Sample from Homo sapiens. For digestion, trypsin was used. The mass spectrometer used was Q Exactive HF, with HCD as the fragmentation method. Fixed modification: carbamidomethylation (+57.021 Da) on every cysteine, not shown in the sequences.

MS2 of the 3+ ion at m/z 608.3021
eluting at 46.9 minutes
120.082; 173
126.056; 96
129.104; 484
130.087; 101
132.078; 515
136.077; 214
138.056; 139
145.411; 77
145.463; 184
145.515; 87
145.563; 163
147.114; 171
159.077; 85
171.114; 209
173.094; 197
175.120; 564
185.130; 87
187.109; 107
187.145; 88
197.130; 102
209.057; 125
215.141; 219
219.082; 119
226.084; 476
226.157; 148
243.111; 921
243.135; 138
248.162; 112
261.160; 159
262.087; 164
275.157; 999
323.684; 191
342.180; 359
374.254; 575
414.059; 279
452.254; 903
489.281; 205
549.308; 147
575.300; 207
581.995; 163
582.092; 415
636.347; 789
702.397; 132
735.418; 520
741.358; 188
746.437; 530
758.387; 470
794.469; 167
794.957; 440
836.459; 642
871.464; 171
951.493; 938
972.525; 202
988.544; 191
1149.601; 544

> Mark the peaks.
175.12 y1, 374.25 y3, 489.28 y4, 636.35 y5, 735.42 y6, 836.46 y7, 951.49 y8, 1149.60 y10, 575.30 y10++, 741.36 y13++, 243.11 b2, 342.18 b3, 226.08 b2-NH3, 171.11 int. VA, 219.08 int. AM[+15.9949], 262.09 int. M[+15.9949]N, 120.08 imm. F

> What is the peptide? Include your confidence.
NQVAM[+15.9949]NPTN[+0.9840]TVFDAKR [0.98]